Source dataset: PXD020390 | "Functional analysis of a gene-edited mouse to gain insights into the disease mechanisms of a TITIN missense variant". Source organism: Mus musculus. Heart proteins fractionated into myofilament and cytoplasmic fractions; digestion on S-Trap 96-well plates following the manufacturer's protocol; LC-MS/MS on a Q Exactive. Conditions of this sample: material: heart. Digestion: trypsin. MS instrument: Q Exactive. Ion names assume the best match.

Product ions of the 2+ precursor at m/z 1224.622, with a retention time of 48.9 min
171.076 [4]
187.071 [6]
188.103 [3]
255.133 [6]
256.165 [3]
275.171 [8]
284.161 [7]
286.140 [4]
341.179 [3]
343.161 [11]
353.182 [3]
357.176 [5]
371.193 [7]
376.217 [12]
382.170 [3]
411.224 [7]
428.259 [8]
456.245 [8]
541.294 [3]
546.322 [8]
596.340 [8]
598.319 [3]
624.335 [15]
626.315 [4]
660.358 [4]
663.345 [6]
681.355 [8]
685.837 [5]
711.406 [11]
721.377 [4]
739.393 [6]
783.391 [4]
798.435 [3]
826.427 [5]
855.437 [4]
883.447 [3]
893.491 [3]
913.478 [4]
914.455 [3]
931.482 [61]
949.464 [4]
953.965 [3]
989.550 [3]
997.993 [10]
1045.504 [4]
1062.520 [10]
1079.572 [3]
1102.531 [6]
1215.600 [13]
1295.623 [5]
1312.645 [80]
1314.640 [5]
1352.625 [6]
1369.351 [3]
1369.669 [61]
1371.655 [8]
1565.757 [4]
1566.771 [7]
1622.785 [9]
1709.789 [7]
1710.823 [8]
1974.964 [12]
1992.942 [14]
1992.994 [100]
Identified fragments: 171.076 is internal P[Oxidation]G, 187.071 is b2, 275.171 is y3, 284.161 is internal GLP[Oxidation], 286.140 is b3, 341.179 is internal GLP[Oxidation]G, 343.161 is b4, 371.193 is internal P[Oxidation]GLS, 376.217 is y4, 382.170 is internal PP[Oxidation]GN, 456.245 is b5, 546.322 is y6, 598.319 is a7, 626.315 is b7, 660.358 is y7, 711.406 is a8, 721.377 is b8-H2O, 739.393 is b8, 783.391 is y17++, 798.435 is a9, 826.427 is b9, 883.447 is b10, 913.478 is y10-H2O, 914.455 is y10-NH3, 931.482 is y10, 1079.572 is b12, 1102.531 is y12, 1215.600 is y13, 1295.623 is y14-NH3, 1312.645 is y14, 1352.625 is y15-NH3, 1369.669 is y15, 1974.964 is y22-H2O, 1992.994 is y22
Interpretation: GEVGLP[Oxidation]GLSGPVGPP[Oxidation]GNP[Oxidation]GTNGLTGAK (leaning)
Neutral mass: 2447.229 Da